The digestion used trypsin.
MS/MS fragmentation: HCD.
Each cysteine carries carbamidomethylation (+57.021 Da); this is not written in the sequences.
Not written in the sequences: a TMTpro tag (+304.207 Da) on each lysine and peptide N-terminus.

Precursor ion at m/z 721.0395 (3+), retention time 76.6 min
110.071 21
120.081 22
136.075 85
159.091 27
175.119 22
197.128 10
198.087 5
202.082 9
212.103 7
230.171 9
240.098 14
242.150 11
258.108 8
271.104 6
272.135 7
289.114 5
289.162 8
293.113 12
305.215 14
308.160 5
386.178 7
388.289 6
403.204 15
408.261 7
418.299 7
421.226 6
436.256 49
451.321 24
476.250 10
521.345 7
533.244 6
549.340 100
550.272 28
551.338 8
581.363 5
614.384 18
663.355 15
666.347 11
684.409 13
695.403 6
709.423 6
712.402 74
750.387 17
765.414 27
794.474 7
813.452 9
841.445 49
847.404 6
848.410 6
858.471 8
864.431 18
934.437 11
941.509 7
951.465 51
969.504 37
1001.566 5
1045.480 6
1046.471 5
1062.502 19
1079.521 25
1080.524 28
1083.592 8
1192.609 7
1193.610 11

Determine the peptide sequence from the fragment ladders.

Precursor record: m/z 721.0395 | charge 3+ | neutral mass 2160.097 Da.

y ladder as read from the C-terminus, with water plus a proton (19.018) as the base:
y1 175.119: +156.101 = R
y2 289.162: +114.043 = N
y3 403.204: +114.042 = N
y4 550.272: +147.068 = F
y5 663.355: +113.083 = L/I
y6 750.387: +87.032 = S
y7 864.431: +114.044 = N
y8 951.465: +87.034 = S
y9 1079.521: +128.056 = Q
y10 1192.609: +113.088 = L/I
What is left from the last y ion to MH+: 968.49 = a gap of unknown composition

b series, reading in from the N-terminus, initial value a proton (1.007):
b1 436.256: +435.249 = M with the terminal +304.21
b2 549.340: +113.084 = L/I
b3 712.402: +163.062 = Y
b4 841.445: +129.043 = E
b5 969.504: +128.059 = Q

matched_peptide = MLYEQLQSNSLFNNR; calculated_mass = 2160.096 Da. Note that the steps do not separate L from I.

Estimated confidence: very high
Fragment assignments:
120.081	immonium F
136.075	immonium Y
175.119	y1
202.082	int(SN)
240.098	int(EQ-H2O)
242.150	int(QL)
258.108	int(EQ)
271.104	int(SNS-H2O)
272.135	y2-NH3
289.114	int(SNS)
289.162	y2
293.113	int(YE)
305.215	cleaved tag
386.178	y3-NH3
403.204	y3
408.261	a1
436.256	b1
521.345	a2
533.244	y4-NH3
549.340	b2
550.272	y4
663.355	y5
684.409	a3
712.402	b3
750.387	y6
813.452	a4
841.445	b4
847.404	y7-NH3
848.410	y7-NH3+i
864.431	y7
934.437	y8-NH3
941.509	a5
951.465	y8
969.504	b5
1062.502	y9-NH3
1079.521	y9
1080.524	y9+i
1192.609	y10
1193.610	b7-NH3